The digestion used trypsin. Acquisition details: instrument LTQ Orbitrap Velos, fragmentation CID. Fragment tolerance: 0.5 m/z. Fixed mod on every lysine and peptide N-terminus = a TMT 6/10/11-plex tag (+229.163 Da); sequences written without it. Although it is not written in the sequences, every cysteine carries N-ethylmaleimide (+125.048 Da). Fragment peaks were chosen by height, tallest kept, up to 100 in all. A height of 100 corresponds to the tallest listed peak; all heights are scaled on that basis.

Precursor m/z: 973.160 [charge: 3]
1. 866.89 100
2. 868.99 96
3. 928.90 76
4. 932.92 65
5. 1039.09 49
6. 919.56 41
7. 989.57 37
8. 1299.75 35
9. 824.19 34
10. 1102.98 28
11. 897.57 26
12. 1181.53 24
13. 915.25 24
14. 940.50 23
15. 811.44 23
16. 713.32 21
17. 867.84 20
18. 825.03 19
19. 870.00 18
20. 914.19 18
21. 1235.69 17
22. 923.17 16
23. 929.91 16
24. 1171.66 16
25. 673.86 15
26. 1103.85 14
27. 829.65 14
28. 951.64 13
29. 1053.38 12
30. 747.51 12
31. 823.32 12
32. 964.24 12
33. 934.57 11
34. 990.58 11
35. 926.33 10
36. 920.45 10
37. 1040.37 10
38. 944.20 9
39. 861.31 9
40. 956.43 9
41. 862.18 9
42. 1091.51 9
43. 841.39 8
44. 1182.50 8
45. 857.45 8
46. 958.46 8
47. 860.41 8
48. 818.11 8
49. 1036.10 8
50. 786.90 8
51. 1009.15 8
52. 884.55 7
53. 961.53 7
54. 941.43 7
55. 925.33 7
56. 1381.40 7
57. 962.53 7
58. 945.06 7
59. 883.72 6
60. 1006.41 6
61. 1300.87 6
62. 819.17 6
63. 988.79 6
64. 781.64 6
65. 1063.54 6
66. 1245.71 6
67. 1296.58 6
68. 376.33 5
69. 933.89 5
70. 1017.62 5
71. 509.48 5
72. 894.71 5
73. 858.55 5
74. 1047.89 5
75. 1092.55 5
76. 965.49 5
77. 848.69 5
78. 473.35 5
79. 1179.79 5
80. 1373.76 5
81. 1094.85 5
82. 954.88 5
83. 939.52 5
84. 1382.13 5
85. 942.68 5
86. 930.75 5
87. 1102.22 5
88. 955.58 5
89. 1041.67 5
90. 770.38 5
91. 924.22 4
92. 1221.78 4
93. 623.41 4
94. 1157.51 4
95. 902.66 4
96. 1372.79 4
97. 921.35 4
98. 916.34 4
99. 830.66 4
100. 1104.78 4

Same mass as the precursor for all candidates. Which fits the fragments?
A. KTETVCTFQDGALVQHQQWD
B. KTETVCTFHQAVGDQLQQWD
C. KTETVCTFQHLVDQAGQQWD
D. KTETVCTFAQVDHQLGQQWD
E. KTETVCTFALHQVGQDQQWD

Answer: A

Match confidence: firm, 99%
Labelled peaks: 866.89 (b18+++) | 868.99 (b10++) | 928.90 (b19+++) | 932.92 (b12++) | 1039.09 (b14++) | 989.57 (b13++) | 1299.75 (b18++) | 824.19 (b17+++) | 1102.98 (b15++) | 897.57 (b11++) | 1181.53 (y10) | 940.50 (y7) | 811.44 (b9++) | 713.32 (y5) | 1235.69 (b17++) | 1171.66 (b16++) | 673.86 (b7++) | 1053.38 (y8) | 747.51 (b8++) | 823.32 (y6-H2O) | 841.39 (y6) | 1182.50 (y10 isotope) | 941.43 (y7 isotope) | 1245.71 (b6) | 1296.58 (y11) | 1017.62 (b5)